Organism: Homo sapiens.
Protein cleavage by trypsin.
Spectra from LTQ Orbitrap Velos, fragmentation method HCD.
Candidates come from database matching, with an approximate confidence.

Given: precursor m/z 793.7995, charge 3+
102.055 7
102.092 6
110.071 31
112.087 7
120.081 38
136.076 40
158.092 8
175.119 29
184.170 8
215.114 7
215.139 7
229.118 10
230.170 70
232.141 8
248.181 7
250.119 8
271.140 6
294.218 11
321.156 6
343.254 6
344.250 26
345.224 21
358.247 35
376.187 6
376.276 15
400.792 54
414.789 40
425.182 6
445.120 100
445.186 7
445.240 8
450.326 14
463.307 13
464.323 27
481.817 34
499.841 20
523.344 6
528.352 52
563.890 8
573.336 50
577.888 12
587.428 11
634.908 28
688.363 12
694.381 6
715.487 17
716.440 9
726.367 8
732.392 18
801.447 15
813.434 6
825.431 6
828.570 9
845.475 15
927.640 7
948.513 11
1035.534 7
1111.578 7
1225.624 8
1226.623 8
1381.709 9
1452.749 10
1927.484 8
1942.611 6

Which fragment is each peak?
[(175.12, "y1 +R"), (232.14, "y2 +G"), (345.22, "y3 +L"), (573.34, "y5 +VE"), (688.36, "y6 +D"), (801.45, "y7 +L"), (948.51, "y8 +F"), (1111.58, "y9 +Y"), (1225.62, "y10 +N"), (1381.71, "y12 +GV"), (1452.75, "y13 +A"), (587.43, "b1 +[+229.1629]-K[+229.1629]"), (294.22, "b1 2+"), (715.49, "b2 +Q"), (358.25, "b2 2+"), (828.57, "b3 +I"), (414.79, "b3 2+"), (927.64, "b4 +V"), (464.32, "b4 2+"), (499.84, "b5 2+ +A"), (528.35, "b6 2+ +G"), (577.89, "b7 2+ +V"), (634.91, "b8 2+ +N"), (716.44, "b9 2+ +Y"), (158.09, "y1-NH3"), (215.11, "y2-NH3"), (229.12, "internal LD"), (271.14, "internal GVN"), (376.19, "internal FLD"), (425.18, "internal NYF"), (102.06, "Imm-E"), (112.09, "Imm-R-NH3"), (120.08, "Imm-F"), (136.08, "Imm-Y"), (230.17, "intact tag"), (1226.62, "y10 13C")]

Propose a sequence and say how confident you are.
[+229.1629]-K[+229.1629]QIVAGVNYFLDVELGR [99%]